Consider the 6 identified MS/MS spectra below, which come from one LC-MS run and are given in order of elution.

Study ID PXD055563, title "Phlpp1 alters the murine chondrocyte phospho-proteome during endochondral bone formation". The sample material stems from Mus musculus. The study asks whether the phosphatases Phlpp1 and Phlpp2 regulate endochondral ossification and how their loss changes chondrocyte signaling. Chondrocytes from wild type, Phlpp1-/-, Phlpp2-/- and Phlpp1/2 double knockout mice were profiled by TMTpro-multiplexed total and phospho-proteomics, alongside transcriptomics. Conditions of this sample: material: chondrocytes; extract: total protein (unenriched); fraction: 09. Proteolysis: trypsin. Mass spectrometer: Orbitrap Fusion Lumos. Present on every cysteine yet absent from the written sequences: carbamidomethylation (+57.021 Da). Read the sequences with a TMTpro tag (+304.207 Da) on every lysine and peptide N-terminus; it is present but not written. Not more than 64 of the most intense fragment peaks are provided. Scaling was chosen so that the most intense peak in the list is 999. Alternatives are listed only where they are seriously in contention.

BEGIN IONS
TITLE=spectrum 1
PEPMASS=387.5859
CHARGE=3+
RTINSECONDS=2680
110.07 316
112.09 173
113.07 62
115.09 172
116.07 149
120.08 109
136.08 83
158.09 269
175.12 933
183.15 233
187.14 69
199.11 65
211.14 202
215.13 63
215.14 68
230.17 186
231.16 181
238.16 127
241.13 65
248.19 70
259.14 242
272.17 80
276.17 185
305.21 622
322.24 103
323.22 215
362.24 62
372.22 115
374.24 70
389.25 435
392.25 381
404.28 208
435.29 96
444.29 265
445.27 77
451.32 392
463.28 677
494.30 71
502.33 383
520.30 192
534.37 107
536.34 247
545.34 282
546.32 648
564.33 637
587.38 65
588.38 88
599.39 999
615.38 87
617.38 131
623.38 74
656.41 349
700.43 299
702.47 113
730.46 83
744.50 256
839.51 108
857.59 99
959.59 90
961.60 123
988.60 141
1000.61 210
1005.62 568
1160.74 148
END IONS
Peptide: RTPLLTR (0.99)
Formula: C45[13C]7H94N14[15N]2O13
Calculated mass: 1159.7362 Da
Protein match: E3 ubiquitin-protein ligase HUWE1 (Huwe1, Q7TMY8)
Species: Mus musculus
Measured neutral mass: 1159.736 Da
Stretches of unproven order: none
Fragment annotation: 175.12 = y1, 276.17 = y2, 389.25 = y3, 502.33 = y4, 599.39 = y5, 700.43 = y6, 231.16 = b1²⁺, 158.09 = y1-NH3, 259.14 = y2-NH3, 372.22 = y3-NH3, 545.34 = b2-NH3, 534.37 = a2, 1160.74 = p, 112.09 = immonium R-NH3, 305.21 = intact tag

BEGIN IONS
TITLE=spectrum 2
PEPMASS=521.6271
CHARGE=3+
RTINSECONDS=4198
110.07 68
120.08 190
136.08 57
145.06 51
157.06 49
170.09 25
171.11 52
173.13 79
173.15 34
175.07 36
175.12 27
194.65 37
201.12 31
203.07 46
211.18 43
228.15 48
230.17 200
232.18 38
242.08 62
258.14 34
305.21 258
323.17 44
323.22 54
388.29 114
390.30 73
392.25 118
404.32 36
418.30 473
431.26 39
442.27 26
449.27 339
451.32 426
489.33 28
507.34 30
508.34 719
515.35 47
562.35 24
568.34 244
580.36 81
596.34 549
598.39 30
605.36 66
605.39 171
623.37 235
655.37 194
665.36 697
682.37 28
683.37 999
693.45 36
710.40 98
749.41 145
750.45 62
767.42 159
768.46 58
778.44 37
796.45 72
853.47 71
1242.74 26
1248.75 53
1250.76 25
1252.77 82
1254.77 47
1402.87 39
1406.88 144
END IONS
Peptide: SGFSLGSDGK (0.99)
Formula: C56[13C]14H113N13[15N]4O22
Calculated mass: 1561.8597 Da
Protein match: Prolow-density lipoprotein receptor-related protein 1 (Lrp1, Q91ZX7)
Species: Mus musculus
Measured neutral mass: 1561.859 Da
Stretches of unproven order: none
Fragment annotation: 451.32 = y1, 508.34 = y2, 623.37 = y3, 710.40 = y4, 767.42 = y5, 392.25 = b1, 449.27 = b2, 596.34 = b3, 683.37 = b4, 796.45 = b5, 853.47 = b6, 605.36 = y3-H2O, 749.41 = y5-H2O, 431.26 = b2-H2O, 665.36 = b4-H2O, 778.44 = b5-H2O, 568.34 = a3, 655.37 = a4, 768.46 = a5, 145.06 = internal-GS, 171.11 = internal-LG, 173.13 = internal-SL-CO, 175.07 = internal-SD-CO, 201.12 = internal-SL, 203.07 = internal-SD, 258.14 = internal-SLG, 120.08 = immonium F, 305.21 = intact tag

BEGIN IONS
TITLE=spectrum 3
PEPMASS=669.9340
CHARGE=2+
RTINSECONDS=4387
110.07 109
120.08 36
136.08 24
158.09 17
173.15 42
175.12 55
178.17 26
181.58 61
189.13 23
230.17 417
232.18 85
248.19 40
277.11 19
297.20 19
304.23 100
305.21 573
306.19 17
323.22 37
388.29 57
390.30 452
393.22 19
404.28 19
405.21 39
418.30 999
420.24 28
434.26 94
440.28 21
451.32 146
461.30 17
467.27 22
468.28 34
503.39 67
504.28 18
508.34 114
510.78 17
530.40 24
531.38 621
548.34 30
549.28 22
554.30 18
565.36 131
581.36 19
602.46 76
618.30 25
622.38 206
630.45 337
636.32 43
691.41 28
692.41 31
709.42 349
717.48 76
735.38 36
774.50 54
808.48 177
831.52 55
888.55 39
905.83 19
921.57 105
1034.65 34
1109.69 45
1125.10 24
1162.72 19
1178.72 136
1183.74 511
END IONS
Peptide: LLVSGGGK (0.99)
Formula: C48[13C]14H109N11[15N]4O16
Calculated mass: 1337.8528 Da
Protein match: Alanine aminotransferase 2 (Gpt2, Q8BGT5)
Species: Mus musculus
Measured neutral mass: 1337.853 Da
Stretches of unproven order: none
Fragment annotation: 451.32 = y1, 508.34 = y2, 565.36 = y3, 622.38 = y4, 709.42 = y5, 808.48 = y6, 921.57 = y7, 418.30 = b1, 531.38 = b2, 630.45 = b3, 717.48 = b4, 774.50 = b5, 831.52 = b6, 888.55 = b7, 691.41 = y5-H2O, 390.30 = a1, 503.39 = a2, 602.46 = a3, 305.21 = intact tag

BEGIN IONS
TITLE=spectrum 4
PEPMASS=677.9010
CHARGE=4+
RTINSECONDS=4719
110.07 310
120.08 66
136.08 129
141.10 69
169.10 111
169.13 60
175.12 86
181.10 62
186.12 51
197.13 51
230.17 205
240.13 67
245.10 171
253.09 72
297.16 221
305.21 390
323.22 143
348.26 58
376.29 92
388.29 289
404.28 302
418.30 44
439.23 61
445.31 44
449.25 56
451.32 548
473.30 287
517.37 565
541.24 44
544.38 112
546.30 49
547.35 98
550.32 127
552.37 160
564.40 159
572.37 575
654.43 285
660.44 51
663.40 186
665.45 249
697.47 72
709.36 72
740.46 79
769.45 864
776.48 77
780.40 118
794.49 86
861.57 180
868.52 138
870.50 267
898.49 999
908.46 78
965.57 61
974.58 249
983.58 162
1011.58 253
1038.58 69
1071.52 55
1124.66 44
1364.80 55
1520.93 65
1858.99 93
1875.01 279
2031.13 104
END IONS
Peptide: VLHDEILNKPM(ox)ETLK (0.99)
Formula: C103[13C]21H209N23[15N]6O34S
Calculated mass: 2707.5764 Da
Protein match: UDP-N-acetylglucosamine transporter (Slc35a3, Q8R1T4)
Species: Mus musculus
Measured neutral mass: 2707.575 Da
Stretches of unproven order: N8-K9, P10-M11
Fragment annotation: 451.32 = y1, 564.40 = y2, 665.45 = y3, 794.49 = y4, 1038.58 = y6, 404.28 = b1, 517.37 = b2, 654.43 = b3, 769.45 = b4, 898.49 = b5, 1011.58 = b6, 1124.66 = b7, 776.48 = y4-H2O, 974.58 = y6-CH4SO, 1520.93 = y8-CH4SO, 376.29 = a1, 870.50 = a5, 983.58 = a6, 245.10 = internal-PM(ox), 253.09 = internal-HD, 547.35 = internal-NK, 660.44 = internal-LNK, 110.07 = immonium H, 305.21 = intact tag

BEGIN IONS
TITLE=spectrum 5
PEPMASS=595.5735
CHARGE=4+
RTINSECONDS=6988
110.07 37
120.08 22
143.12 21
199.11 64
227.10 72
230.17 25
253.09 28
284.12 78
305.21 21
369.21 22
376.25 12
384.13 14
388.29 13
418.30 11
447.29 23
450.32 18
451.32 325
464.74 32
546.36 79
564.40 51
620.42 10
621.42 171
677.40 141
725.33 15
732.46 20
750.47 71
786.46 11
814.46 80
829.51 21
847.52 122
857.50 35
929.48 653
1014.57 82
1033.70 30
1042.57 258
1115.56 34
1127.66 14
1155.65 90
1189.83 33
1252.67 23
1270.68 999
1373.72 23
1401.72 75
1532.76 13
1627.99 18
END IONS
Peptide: AAVMHDILDMMPEGIK (0.99)
Formula: C92[13C]14H177N21[15N]4O29S3
Calculated mass: 2378.2657 Da
Protein match: Pre-mRNA-processing-splicing factor 8 (Prpf8, Q99PV0)
Species: Mus musculus
Measured neutral mass: 2378.265 Da
Stretches of unproven order: none
Fragment annotation: 451.32 = y1, 564.40 = y2, 621.42 = y3, 750.47 = y4, 847.52 = y5, 376.25 = b1, 447.29 = b2, 546.36 = b3, 677.40 = b4, 814.46 = b5, 929.48 = b6, 1042.57 = b7, 1155.65 = b8, 1270.68 = b9, 1401.72 = b10, 1532.76 = b11, 732.46 = y4-H2O, 829.51 = y5-H2O, 1252.67 = b9-H2O, 786.46 = a5, 1014.57 = a7, 1127.66 = a8, 1373.72 = a10, 199.11 = internal-PE-CO, 227.10 = internal-PE, 253.09 = internal-HD, 284.12 = internal-PEG, 384.13 = internal-MHD, 110.07 = immonium H, 305.21 = intact tag

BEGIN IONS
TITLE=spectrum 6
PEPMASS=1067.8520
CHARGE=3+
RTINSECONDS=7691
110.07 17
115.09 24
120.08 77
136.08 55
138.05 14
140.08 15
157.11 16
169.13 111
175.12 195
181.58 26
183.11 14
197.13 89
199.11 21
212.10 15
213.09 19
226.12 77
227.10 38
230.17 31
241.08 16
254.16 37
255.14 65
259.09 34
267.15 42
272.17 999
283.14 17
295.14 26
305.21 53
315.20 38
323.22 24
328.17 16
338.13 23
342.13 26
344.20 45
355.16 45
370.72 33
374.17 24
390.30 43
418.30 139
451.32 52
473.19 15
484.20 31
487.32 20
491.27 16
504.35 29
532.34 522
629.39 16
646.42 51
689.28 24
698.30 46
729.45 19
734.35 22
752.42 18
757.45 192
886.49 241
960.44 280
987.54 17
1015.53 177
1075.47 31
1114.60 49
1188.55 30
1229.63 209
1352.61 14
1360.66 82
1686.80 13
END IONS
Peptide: LNPQEEVDMPVFFYIDPEFAEDPR (0.99)
Formula: C141[13C]7H214N30[15N]2O45S
Calculated mass: 3200.5337 Da
Protein match: Cytochrome c oxidase assembly protein COX11, mitochondrial (Cox11, Q6P8I6)
Species: Mus musculus
Measured neutral mass: 3200.534 Da
Stretches of unproven order: P10-Y14, P17-E18, F19-D22
Fragment annotation: 175.12 = y1, 272.17 = y2, 734.35 = y6, 960.44 = y8, 1075.47 = y9, 1188.55 = y10, 418.30 = b1, 532.34 = b2, 629.39 = b3, 757.45 = b4, 886.49 = b5, 1015.53 = b6, 1114.60 = b7, 1229.63 = b8, 1360.66 = b9, 157.11 = y1-H2O, 254.16 = y2-H2O, 255.14 = y2-NH3, 390.30 = a1, 504.35 = a2, 729.45 = a4, 987.54 = a6, 169.13 = internal-PV-CO, 197.13 = internal-PV, 199.11 = internal-PE-CO, 212.10 = internal-NP, 213.09 = internal-DP, 226.12 = internal-PQ, 227.10 = internal-PE, 241.08 = internal-EE-H2O, 259.09 = internal-EE, 267.15 = internal-FF-CO, 295.14 = internal-FF, 328.17 = internal-MPV, 342.13 = internal-DPE, 344.20 = internal-PVF, 355.16 = internal-PQE, 374.17 = internal-PEF, 473.19 = internal-EEVD, 484.20 = internal-PQEE, 491.27 = internal-PVFF, 689.28 = internal-PEFAED, 698.30 = internal-PQEEVD, 120.08 = immonium F, 136.08 = immonium Y, 305.21 = intact tag